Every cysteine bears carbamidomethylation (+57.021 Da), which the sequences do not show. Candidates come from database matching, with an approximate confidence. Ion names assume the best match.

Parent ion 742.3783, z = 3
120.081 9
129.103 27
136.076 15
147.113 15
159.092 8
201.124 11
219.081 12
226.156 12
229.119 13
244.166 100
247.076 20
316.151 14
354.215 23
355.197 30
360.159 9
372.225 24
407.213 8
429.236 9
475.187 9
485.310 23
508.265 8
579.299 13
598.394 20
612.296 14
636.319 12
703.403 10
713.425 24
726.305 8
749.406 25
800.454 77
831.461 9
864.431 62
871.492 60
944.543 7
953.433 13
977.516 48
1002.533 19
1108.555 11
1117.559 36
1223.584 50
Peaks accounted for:
y1	147.113
y2	244.166
y3	372.225
y4	485.310
y5	598.394
y6	713.425
y7	800.454
y8	871.492
y9	1002.533
y10	1117.559
b3	407.213
b4	508.265
b5	579.299
b6	636.319
b7	749.406
b8	864.431
b9	977.516
b10	1108.555
b11	1223.584
b11++	612.296
y1-H2O	129.103
y2-H2O	226.156
y3-H2O	354.215
y3-NH3	355.197
internal-ID-CO	201.124
internal-MD-CO	219.081
internal-ID	229.119
internal-MD	247.076
internal-SDI	316.151
internal-DLM	360.159
internal-SDIL	429.236
internal-DLMD	475.187
imm F	120.081
Putative peptide: KMFTAGIDLMDMASDILQPK
Assignment confidence: high
Monoisotopic mass: 2224.0942 Da
Precursor mass error: +8.5 ppm
Cleavages seen: 17 of 19
Protein: Delta(3,5)-Delta(2,4)-dienoyl-CoA isomerase, mitochondrial (ECH1, Q13011)
Location: 112-131
Taxon: Homo sapiens
Residues the ladder does not order: K1-F3

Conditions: In terms of species, the sample is from Homo sapiens. Fragmentation: HCD.